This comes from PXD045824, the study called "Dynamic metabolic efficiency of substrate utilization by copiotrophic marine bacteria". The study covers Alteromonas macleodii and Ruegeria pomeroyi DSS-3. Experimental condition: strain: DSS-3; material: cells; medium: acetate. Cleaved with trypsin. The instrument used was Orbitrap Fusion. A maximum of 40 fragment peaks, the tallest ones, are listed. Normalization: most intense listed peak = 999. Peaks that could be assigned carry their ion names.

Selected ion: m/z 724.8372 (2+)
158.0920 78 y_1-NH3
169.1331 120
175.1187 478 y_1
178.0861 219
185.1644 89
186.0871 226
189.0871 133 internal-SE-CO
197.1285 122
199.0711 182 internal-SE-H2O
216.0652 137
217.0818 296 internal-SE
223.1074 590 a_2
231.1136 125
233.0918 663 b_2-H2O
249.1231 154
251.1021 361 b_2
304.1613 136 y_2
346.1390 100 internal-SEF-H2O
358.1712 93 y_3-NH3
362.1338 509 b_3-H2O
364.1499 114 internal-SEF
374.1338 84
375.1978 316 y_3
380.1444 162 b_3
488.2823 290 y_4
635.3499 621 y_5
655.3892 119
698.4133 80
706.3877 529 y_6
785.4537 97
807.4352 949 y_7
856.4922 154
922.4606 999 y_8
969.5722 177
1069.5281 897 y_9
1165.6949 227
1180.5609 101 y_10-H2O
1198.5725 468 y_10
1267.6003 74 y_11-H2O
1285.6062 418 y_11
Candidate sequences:
* YSEFDTAFLAER	0.99
Theoretical neutral mass: 1447.6620 Da; Mass error: -1.5 ppm; Intensity explained: 82%; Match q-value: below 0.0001; From protein: Sulfite reductase, putative (SPO2634, Q5LQ62); Residues: 4-15; Organism: Ruegeria pomeroyi; Precursor neutral mass: 1447.660 Da; Residues whose order the peaks leave open: none